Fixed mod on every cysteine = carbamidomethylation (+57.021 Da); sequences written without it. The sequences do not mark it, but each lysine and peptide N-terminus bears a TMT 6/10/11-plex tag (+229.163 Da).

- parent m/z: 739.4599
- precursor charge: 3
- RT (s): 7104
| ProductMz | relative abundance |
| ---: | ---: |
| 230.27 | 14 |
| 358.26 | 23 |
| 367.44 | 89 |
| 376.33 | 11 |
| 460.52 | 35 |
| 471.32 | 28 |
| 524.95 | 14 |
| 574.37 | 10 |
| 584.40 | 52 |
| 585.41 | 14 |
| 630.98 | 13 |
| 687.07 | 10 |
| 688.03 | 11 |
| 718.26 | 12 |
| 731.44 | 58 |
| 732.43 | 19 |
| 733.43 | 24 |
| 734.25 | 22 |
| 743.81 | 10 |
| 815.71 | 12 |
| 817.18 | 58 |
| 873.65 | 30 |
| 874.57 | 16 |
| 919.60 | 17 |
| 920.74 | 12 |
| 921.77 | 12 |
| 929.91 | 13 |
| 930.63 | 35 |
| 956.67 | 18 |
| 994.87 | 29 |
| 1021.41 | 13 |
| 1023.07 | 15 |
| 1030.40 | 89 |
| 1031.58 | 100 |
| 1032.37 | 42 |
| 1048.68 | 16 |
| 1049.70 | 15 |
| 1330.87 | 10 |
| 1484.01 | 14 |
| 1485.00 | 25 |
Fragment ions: 376.33 = y1 +K, 367.44 = y2^2 +K, 919.60 = y4 +AD, 460.52 = y4^2, 1048.68 = y5 +E, 524.95 = y5^2, 574.37 = y6^2 +V, 630.98 = y7^2 +L, 743.81 = y9^2 +PQ, 817.18 = y10^2 +F, 873.65 = y11^2 +L, 929.91 = y12^2 +L, 358.26 = b1 +Q, 471.32 = b2 +L, 584.40 = b3 +L, 731.44 = b4 +F, 956.67 = b6 +PQ, 1031.58 = y5-NH3, 585.41 = b3 13C, 732.43 = b4 13C, 920.74 = y4 13C
Candidate: QLLFPQLVEADKK
How sure: 99%
Mods: only the fixed ones; Molecular formula: C95[13C]12H177N20[15N]3O26; Calculated monoisotopic mass: 2215.3549 Da; Bond coverage: 10 of 12; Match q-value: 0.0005; Protein: Pyruvate, phosphate dikinase (PPDK, A0SNX6); Protein positions: 369-381; Observed mass: 2215.358 Da; Residues whose order the peaks leave open: P5-Q6, A10-D11

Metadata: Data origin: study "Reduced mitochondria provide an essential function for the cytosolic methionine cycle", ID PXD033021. Sample species: Paratrimastix pyriformis. The sample: material: cells; tmt channels: differential centrifugation subcellular fractions (LOPIT). The protease here was trypsin. Instrument: Orbitrap Fusion; fragmentation: CID. Low-resolution MS/MS; allow 0.5 m/z on fragment masses.